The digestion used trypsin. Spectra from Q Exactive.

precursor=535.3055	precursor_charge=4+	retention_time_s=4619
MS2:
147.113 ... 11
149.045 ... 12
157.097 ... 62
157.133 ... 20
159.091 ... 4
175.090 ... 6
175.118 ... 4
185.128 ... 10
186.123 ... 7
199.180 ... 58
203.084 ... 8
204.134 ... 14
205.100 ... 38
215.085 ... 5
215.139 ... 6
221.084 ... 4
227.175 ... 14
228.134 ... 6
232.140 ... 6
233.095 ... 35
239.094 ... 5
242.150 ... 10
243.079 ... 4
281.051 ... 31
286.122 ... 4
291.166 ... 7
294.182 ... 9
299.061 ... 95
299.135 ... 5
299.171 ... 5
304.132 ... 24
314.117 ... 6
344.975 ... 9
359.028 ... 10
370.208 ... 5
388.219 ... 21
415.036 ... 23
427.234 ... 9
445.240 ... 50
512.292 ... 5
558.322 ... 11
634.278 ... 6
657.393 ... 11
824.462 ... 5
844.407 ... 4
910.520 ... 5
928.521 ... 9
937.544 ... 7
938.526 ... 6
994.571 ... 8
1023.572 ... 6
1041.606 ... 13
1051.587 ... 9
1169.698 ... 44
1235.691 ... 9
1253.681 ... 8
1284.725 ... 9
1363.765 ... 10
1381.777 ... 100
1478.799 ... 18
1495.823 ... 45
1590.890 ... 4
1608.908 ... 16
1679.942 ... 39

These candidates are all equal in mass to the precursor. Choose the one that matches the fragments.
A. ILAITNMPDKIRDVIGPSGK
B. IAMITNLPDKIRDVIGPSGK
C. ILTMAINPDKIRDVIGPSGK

C

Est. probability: 99%
Annotation:
147.113,y1+
204.134,y2+
291.166,y3+
388.219,y4+
445.240,y5+
558.322,y6+
657.393,y7+
928.521,y9+
1041.606,y10+
1169.698,y11+
1284.725,y12+
1381.777,y13+
1495.823,y14+
1608.908,y15+
1679.942,y16+
227.175,b2+
186.123,y2-H2O+
370.208,y4-H2O+
1363.765,y13-H2O+
1478.799,y14-NH3+
1590.890,y15-H2O+
512.292,b5-H2O+
199.180,a2+
157.133,AI-CO internal
175.090,MA-CO internal
185.128,AI internal
203.084,MA internal
205.100,TM-CO internal
215.085,TM-H2O internal
215.139,LT internal
228.134,IN internal
233.095,TM internal
286.122,TMA-H2O internal
299.135,GPSG internal
299.171,AIN internal
304.132,TMA internal